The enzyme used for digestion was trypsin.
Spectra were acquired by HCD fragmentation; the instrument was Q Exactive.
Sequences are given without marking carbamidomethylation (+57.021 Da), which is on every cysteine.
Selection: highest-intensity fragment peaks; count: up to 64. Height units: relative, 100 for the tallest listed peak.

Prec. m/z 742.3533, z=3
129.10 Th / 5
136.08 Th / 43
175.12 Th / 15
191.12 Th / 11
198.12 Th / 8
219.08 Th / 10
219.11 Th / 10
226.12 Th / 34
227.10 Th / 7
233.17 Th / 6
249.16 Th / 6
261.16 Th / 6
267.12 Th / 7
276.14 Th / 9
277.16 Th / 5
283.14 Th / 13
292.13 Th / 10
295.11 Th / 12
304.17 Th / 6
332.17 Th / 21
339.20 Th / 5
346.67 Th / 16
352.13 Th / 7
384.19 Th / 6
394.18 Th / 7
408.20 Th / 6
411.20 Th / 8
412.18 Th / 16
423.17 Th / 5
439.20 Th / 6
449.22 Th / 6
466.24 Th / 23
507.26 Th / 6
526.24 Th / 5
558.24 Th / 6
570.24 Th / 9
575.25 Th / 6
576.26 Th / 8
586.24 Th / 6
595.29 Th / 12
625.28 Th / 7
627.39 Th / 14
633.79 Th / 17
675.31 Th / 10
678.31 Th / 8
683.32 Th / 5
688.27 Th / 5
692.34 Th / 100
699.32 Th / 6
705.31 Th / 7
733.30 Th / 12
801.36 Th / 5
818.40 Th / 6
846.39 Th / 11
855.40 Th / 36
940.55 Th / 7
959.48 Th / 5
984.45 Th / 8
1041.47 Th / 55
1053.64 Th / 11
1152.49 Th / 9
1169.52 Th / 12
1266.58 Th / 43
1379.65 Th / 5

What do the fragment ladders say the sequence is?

Precursor m/z = 742.3533, charge = 3+, neutral mass = 2224.038 Da.

y series, C-terminal residue first, counted from water plus a proton (19.018):
y1 175.12: +156.10 = R
y3 466.24: +291.12 = perhaps Q + Y (order unknown)
y4 595.29: +129.05 = E
y5 692.34: +97.05 = P
y6 855.40: +163.06 = Y
y7 984.45: +129.05 = E
y8 1041.47: +57.02 = G
y9 1169.52: +128.05 = Q
y10 1266.58: +97.06 = P
y11 1379.65: +113.07 = L/I
Intact peptide (MH+) less the final y ion: 845.40 = an unresolved gap

Reading from the N-terminal end, the b series starts at a proton (1.007):
b2 219.11: +218.10 = perhaps A + F (order unknown)
b3 276.14: +57.03 = G
b4 439.20: +163.06 = Y
b5 570.24: +131.04 = M
b6 733.30: +163.06 = Y
b7 846.39: +113.09 = L/I
b8 959.48: +113.09 = L/I

Partial sequence: [gap 218.10]GYMYLLPQGEYPE[gap 291.12]R. L is written for L/I.

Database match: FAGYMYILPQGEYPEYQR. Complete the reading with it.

- FA: calculated 218.106, observed 218.10
- YQ: calculated 291.122, observed 291.12
The peptide's calculated mass is 2224.030 Da.

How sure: very high
Fragment ions:
immonium Y	136.08
y1	175.12
a2	191.12
int. PQ-CO	198.12
b2	219.11
int. PQ	226.12
int. PE	227.10
int. YI-CO	249.16
int. YM-CO	267.12
b3	276.14
int. YI	277.16
int. PQG	283.14
int. YQ	292.13
int. YM	295.11
int. LPQ	339.20
y5²⁺	346.67
int. GYM	352.13
int. MYI	408.20
a4	411.20
int. PQGE	412.18
int. AGYM	423.17
b4	439.20
y3-NH3	449.22
y3	466.24
b5	570.24
int. PQGEY	575.25
y9-H2O²⁺	576.26
y4	595.29
y10-NH3²⁺	625.28
y10²⁺	633.79
y5-NH3	675.31
y5	692.34
a6	705.31
b6	733.30
a7	818.40
b7	846.39
y6	855.40
b8	959.48
y7	984.45
y8	1041.47
y9	1169.52
y10	1266.58
y11	1379.65